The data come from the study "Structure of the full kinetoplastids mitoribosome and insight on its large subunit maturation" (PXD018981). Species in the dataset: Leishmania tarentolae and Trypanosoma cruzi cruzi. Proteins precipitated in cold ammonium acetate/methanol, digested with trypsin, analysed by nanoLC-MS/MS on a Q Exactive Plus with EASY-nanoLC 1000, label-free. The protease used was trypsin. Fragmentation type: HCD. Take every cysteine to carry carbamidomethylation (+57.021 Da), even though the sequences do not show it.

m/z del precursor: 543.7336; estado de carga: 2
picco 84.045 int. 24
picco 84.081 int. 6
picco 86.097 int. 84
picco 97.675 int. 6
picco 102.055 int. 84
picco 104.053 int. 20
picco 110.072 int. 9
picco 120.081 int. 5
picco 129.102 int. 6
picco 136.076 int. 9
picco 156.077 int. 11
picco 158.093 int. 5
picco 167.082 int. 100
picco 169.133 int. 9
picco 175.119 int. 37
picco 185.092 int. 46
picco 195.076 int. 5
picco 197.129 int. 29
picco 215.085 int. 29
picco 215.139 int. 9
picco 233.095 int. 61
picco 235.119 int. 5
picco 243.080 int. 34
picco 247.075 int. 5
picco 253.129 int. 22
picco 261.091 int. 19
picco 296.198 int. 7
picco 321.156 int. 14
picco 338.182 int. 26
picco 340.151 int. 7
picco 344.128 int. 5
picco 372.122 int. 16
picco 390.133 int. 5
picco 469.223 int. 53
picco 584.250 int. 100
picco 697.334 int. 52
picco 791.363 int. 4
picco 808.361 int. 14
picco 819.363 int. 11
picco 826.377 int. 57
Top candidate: EMEIDMYR
Est. probability: 0.50
Other contenders: EMELDMYR 0.50
The sequence fits with Ile and with Leu.
Measured neutral mass: 1085.453 Da
Matched peaks (best match):
immonium E-H2O 84.045
immonium L/I 86.097
a1 102.055
immonium M 104.053
immonium Y 136.076
y1-NH3 158.093
y1 175.119
a2 233.095
b2-H2O 243.080
int DM 247.075
b2 261.091
y2-NH3 321.156
y2 338.182
b3-H2O 372.122
b3 390.133
y3 469.223
y4 584.250
y5 697.334
y6-H2O 808.361
y6 826.377